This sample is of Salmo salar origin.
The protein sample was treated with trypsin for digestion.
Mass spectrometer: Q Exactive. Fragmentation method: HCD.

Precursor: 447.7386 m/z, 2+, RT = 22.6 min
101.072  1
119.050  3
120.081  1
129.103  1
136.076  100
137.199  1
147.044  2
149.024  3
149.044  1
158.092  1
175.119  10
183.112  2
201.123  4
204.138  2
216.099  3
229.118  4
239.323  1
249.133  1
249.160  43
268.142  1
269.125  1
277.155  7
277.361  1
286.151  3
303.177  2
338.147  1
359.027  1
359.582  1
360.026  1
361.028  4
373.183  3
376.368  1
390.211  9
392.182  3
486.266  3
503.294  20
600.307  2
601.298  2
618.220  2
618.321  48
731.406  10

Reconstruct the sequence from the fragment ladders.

The precursor is at m/z 447.7386, its charge is 2+, and its neutral mass is 893.463 Da.

y series read C-terminus first; origin at water plus a proton (19.018):
y1 175.119: +156.101 = R
y2 303.177: +128.058 = Q
y3 390.211: +87.034 = S
y4 503.294: +113.083 = L/I
y5 618.321: +115.027 = D
y6 731.406: +113.085 = L/I
End of the y ladder to MH+: 163.06 = Y

b-ion ladder, read starting at the N-terminus, from a single proton (1.007):
b2 277.155: +276.148 = a gap consistent with L/I + Y
b3 392.182: +115.027 = D

With a calculated mass of 893.461 Da, YLDLSQR is the matched peptide. Note that the steps do not separate L from I.

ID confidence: 99%
Assigned peaks:
m/z 101.072: imm(Q)
m/z 136.076: imm(Y)
m/z 158.092: y1-NH3
m/z 175.119: y1
m/z 183.112: internal LS-H2O
m/z 201.123: internal LS
m/z 216.099: internal SQ
m/z 229.118: internal LD
m/z 249.160: a2
m/z 277.155: b2
m/z 286.151: y2-NH3
m/z 303.177: y2
m/z 373.183: y3-NH3
m/z 390.211: y3
m/z 392.182: b3
m/z 486.266: y4-NH3
m/z 503.294: y4
m/z 600.307: y5-H2O
m/z 601.298: y5-NH3
m/z 618.321: y5
m/z 731.406: y6